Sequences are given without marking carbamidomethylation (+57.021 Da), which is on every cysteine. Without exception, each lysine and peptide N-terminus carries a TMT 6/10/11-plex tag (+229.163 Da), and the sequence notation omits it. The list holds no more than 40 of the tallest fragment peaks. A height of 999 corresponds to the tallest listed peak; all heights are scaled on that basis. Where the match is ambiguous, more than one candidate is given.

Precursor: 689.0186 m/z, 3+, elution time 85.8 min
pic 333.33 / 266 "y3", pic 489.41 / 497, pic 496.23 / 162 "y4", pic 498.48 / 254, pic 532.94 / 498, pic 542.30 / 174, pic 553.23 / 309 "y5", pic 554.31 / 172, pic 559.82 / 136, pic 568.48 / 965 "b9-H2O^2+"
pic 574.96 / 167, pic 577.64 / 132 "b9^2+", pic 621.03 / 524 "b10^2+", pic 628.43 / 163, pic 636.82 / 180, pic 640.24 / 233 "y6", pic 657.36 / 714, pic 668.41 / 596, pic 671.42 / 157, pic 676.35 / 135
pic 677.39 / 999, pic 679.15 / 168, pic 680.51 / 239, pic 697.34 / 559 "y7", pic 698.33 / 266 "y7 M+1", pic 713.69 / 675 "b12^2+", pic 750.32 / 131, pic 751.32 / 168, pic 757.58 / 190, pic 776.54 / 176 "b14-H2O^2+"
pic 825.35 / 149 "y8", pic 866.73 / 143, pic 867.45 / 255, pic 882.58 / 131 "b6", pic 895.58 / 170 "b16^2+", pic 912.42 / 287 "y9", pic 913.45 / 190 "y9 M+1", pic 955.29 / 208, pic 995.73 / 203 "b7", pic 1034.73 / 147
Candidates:
  TLSYSTLSASQGSGYGTR (confidence 99%)
Mods: only the fixed ones; Elemental formula: C85[13C]4H142N23[15N]O32; Share of listed intensity explained: 45%; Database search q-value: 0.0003; Source protein: CRE-TAG-53 protein (PAPYR_2922, A0ABQ8UND7); Protein's organism: Paratrimastix pyriformis; Order taken from the database: T1-T6, S8-A9, T17-R18

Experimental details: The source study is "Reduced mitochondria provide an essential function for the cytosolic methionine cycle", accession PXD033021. The biological source of the sample is Paratrimastix pyriformis. Recorded for this sample: material: cells; tmt channels: differential centrifugation subcellular fractions (LOPIT). Digestion was done with trypsin. Mass spectrometer: Orbitrap Fusion. Fragmentation method: CID. Fragments were measured at unit resolution, so match them within 0.5 m/z.